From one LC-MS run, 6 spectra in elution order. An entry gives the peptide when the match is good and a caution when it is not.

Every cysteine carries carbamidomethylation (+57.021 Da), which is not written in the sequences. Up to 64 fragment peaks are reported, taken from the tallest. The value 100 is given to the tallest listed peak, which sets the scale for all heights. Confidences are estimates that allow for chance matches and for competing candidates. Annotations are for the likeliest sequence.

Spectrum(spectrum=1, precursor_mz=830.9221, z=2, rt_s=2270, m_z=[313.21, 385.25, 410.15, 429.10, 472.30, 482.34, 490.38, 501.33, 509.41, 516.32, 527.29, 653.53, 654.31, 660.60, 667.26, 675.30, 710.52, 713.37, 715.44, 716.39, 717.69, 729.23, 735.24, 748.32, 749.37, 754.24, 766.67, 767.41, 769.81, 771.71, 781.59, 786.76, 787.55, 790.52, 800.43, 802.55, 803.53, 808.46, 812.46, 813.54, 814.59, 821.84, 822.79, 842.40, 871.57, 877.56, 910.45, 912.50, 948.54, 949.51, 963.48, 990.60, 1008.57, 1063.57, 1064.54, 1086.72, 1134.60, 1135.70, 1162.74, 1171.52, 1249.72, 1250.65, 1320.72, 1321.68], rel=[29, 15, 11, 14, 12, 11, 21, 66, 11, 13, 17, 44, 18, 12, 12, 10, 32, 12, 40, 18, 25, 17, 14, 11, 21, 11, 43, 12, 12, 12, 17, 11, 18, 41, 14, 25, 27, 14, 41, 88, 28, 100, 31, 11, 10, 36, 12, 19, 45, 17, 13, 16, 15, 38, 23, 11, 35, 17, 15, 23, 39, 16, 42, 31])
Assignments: 490.38 -> y4, 653.53 -> y5 +Y, 790.52 -> y6 +H, 877.56 -> y7 +S, 948.54 -> y8 +A, 1063.57 -> y9 +N[Deamidated], 1134.60 -> y10 +A, 1249.72 -> y11 +D, 1320.72 -> y12 +A, 710.52 -> y13++ +V, 802.55 -> y15++ +AL, 527.29 -> b6, 713.37 -> b8 +AN[Deamidated], 871.57 -> b10 +AS, 1008.57 -> b11 +H, 1171.52 -> b12 +Y, 509.41 -> b6-H2O, 767.41 -> b9-NH3, 990.60 -> b11-H2O, 313.21 -> a4, 821.84 -> parent-H2O++, 949.51 -> y8 iso1, 1064.54 -> y9 iso1, 1135.70 -> y10 iso1, 1250.65 -> y11 iso1, 1321.68 -> y12 iso1
Peptide call: GALVADAN[Deamidated]ASHYTLTR - almost certain, 99%

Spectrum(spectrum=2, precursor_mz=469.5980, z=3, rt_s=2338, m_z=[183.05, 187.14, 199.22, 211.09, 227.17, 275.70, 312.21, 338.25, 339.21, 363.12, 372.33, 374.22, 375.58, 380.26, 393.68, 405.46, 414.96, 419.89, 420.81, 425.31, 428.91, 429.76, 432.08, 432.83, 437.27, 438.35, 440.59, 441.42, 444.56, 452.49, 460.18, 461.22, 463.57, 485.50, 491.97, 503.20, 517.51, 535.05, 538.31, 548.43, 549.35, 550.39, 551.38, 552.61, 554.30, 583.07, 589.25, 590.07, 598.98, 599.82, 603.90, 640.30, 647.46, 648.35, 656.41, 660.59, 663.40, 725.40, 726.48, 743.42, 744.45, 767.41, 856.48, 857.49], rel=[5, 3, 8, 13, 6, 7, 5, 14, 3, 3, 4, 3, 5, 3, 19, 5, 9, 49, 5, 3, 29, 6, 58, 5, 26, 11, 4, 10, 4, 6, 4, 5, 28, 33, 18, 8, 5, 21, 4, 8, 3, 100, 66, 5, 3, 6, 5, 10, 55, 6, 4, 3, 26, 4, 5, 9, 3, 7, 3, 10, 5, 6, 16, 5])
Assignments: 374.22 -> y4, 503.20 -> y5 +E, 640.30 -> y6 +H, 441.42 -> y8++ +QL, 491.97 -> y9++ +T, 548.43 -> y10++ +L, 598.98 -> y11++ +T, 647.46 -> y12++ +P, 432.08 -> y12+++, 211.09 -> b2 +LP, 312.21 -> b3 +T, 425.31 -> b4 +L, 767.41 -> b7 +TQL, 463.57 -> parent-H2O+++
Peptide call: LPTLTQLHEAGAR - almost certain, 99%

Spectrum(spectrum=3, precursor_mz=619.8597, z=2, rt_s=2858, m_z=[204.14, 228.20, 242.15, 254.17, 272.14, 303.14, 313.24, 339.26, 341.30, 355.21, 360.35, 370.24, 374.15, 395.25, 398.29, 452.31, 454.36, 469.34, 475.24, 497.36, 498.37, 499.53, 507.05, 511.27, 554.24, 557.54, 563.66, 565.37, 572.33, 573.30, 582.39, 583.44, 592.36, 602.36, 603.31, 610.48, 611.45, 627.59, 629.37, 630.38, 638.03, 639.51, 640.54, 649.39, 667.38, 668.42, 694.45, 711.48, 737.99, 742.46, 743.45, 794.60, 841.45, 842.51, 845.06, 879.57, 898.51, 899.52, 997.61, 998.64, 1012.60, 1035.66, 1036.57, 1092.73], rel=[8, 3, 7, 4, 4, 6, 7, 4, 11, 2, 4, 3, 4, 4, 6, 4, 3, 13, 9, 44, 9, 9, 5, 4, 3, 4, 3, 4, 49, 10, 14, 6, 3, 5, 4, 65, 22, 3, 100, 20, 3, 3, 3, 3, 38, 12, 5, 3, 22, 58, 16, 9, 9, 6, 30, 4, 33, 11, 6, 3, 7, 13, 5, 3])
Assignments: 204.14 -> y2 +GK, 303.14 -> y3 +V, 360.35 -> y4 +G, 475.24 -> y5 +N[Deamidated], 572.33 -> y6 +P, 629.37 -> y7 +G, 742.46 -> y8 +I, 841.45 -> y9 +V, 898.51 -> y10 +G, 997.61 -> y11 +V, 499.53 -> y11++, 242.15 -> b3 +AGI, 341.30 -> b4 +V, 398.29 -> b5 +G, 497.36 -> b6 +V, 610.48 -> b7 +I, 667.38 -> b8 +G, 879.57 -> b10 +PN[Deamidated], 1035.66 -> b12 +GV, 1092.73 -> b13 +G, 554.24 -> y6-H2O, 592.36 -> b7-H2O, 649.39 -> b8-H2O, 313.24 -> a4, 370.24 -> a5, 469.34 -> a6, 582.39 -> a7, 498.37 -> b6 iso1, 573.30 -> y6 iso1, 611.45 -> b7 iso1, 630.38 -> y7 iso1, 668.42 -> b8 iso1, 743.45 -> y8 iso1, 842.51 -> y9 iso1, 899.52 -> y10 iso1, 998.64 -> y11 iso1, 1036.57 -> b12 iso1
Peptide call: AGIVGVIGPN[Deamidated]GVGK - almost certain, 98%

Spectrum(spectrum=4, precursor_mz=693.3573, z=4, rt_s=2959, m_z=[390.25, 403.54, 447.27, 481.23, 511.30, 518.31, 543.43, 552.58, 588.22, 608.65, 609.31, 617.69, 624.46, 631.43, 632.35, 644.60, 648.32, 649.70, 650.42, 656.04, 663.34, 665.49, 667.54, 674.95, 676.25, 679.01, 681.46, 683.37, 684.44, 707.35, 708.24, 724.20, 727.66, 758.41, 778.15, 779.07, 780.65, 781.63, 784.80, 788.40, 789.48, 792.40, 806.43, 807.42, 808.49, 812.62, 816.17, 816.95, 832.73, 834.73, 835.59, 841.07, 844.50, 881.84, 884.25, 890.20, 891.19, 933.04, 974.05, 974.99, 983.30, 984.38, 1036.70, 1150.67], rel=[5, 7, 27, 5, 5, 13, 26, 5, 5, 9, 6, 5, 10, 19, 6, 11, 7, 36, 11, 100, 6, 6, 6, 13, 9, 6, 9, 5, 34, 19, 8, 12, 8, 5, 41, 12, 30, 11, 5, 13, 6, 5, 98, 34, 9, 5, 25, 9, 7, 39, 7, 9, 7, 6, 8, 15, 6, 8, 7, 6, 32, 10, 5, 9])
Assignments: 844.50 -> y7, 778.15 -> y13++, 834.73 -> y14++ +L, 884.25 -> y15++ +V, 983.30 -> y17++ +PT, 656.04 -> y17+++, 481.23 -> b4, 707.35 -> b6 +PE, 806.43 -> b7 +V, 788.40 -> b7-H2O, 681.46 -> b12-H2O++ or b18+++, 708.24 -> b6 iso1, 789.48 -> b7-H2O iso1, 807.42 -> b7 iso1
Peptide call: EHVDPEVPTVLYPSIHLNDN[Deamidated]KQPK - less likely, 30%; else EHVDPEVPTVLYPSIHLN[Deamidated]DNKQPK - less likely, 30%; else EHVDPEVPTVLYPSIHLNDNKQ[Deamidated]PK - less likely, 25%; else anything else - less likely, 15%

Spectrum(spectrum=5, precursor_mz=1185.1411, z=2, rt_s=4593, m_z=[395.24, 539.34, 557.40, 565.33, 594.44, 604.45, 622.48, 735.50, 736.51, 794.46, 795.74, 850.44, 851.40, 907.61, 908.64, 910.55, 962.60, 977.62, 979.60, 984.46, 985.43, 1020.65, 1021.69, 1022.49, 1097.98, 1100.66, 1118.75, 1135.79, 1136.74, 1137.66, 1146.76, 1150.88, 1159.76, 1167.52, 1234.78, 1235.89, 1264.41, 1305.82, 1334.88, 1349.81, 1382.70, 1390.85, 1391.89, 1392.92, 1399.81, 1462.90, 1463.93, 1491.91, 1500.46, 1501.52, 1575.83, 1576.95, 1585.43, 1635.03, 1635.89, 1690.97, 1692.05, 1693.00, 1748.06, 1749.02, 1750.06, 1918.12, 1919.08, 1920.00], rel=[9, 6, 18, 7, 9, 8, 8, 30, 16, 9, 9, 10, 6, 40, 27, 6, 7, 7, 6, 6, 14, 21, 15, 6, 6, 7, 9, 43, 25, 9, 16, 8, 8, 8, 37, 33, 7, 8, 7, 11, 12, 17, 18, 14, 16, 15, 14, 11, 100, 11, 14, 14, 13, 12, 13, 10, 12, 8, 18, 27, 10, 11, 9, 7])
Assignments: 395.24 -> y3 +TFK, 565.33 -> y5 +AV, 735.50 -> y7 +GL, 850.44 -> y8 +N[Deamidated], 907.61 -> y9 +G, 1020.65 -> y10 +I, 1234.78 -> y12 +VD, 1390.85 -> y14 +GV, 1575.83 -> y16 +NA, 1690.97 -> y17 +D, 1748.06 -> y18 +G, 1918.12 -> y20 +GI, 622.48 -> b7, 794.46 -> b9 +GD, 979.60 -> b11 +NA, 1349.81 -> b15, 1462.90 -> b16 +I, 1635.03 -> b18 +GN[Deamidated], 1692.05 -> b19 +G, 604.45 -> b7-H2O, 962.60 -> b11-NH3, 594.44 -> a7, 1491.91 -> a17, 1118.75 -> b13-NH3 or y11-NH3, 1135.79 -> y11 or b13, 736.51 -> y7 iso1, 851.40 -> y8 iso1, 1021.69 -> y10 iso1, 1235.89 -> y12 iso1, 1391.89 -> y14 iso1, 1463.93 -> b16 iso1, 1576.95 -> y16 iso1, 1635.89 -> b18 iso1, 1693.00 -> b19 iso1, 1919.08 -> y20 iso1
Peptide call: GPLLAGIGDNAGVVDIGN[Deamidated]GLAVTFK - almost certain, 98%

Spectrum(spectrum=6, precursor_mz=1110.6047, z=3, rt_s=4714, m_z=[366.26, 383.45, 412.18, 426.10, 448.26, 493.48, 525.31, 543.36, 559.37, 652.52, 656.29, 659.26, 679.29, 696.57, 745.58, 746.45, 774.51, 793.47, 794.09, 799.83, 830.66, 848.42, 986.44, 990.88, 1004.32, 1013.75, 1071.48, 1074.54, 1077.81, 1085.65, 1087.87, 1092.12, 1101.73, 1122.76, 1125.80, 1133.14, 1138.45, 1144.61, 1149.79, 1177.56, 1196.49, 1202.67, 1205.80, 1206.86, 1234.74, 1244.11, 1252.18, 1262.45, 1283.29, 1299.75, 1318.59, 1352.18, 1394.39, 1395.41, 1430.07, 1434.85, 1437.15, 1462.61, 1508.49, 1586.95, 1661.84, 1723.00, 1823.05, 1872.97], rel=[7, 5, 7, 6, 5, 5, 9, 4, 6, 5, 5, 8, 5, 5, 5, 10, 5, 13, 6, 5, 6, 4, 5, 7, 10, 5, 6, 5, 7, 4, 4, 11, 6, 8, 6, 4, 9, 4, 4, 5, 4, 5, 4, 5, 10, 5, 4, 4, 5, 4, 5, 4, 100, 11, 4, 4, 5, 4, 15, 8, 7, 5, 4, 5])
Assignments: 1125.80 -> y11, 793.47 -> y15++, 1122.76 -> y21++, 1196.49 -> y22++ +F, 1394.39 -> y26++, 1508.49 -> y28++ +DL, 543.36 -> b6, 412.18 -> b5-H2O, 525.31 -> b6-H2O, 679.29 -> b8-H2O
Peptide call: AGSVDLPGEIFDVDTN[Deamidated]IPLIHQVVVAQLAAAR - about even, 60%; else anything else - about even, 40%

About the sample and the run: Source organism: Cutibacterium granulosum DSM 20700. Proteins were proteolysed with trypsin. Spectra were recorded on Orbitrap Fusion Lumos using CID fragmentation. Fragment m/z values are accurate only to about 0.5.